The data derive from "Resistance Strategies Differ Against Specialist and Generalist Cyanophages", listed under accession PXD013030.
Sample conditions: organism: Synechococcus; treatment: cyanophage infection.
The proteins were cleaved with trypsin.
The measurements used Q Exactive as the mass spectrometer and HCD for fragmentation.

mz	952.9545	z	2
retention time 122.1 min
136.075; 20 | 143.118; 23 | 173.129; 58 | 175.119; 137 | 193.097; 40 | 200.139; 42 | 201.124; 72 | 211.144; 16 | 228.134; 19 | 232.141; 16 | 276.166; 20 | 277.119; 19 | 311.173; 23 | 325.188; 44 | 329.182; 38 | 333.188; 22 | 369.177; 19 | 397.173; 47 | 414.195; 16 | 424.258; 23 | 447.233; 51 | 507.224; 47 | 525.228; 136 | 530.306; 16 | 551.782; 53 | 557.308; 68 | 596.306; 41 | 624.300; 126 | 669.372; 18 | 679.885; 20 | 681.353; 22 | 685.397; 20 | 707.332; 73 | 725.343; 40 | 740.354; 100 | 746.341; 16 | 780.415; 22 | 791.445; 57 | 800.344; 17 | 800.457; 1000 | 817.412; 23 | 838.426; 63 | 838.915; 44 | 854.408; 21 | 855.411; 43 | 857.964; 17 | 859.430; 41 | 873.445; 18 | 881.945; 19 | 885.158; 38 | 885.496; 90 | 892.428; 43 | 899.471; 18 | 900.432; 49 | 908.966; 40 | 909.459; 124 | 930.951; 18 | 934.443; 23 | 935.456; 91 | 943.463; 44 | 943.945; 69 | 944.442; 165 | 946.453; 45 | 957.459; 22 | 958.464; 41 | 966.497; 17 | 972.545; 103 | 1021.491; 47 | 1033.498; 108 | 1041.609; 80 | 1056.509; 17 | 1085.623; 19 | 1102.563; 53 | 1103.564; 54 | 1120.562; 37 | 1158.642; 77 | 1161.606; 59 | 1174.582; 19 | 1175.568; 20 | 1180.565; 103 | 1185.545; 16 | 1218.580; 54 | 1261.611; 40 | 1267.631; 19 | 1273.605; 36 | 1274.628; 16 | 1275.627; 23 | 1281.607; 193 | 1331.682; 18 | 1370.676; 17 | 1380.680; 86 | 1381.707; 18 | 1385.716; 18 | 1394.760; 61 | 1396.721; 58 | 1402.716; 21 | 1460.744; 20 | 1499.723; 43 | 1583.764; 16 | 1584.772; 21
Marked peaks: y1 at 175.119; y7 at 838.426; y8 at 966.497; y9 at 1103.564; y10 at 1218.580; y11 at 1331.682; y12 at 1402.716; b9-H2O++ at 525.228; parent-H2O++ at 943.945; parent-NH3++ at 944.442; Imm-Y at 136.075
Candidates, best first:
  NDSWAIDHQATLNTYR (probable, 90%)
Modified residues: none
Calculated mass: 1903.8813 Da
Share of listed intensity explained: 14%
Backbone bonds with an ion: 7 of 15
Neutral mass: 1903.894 Da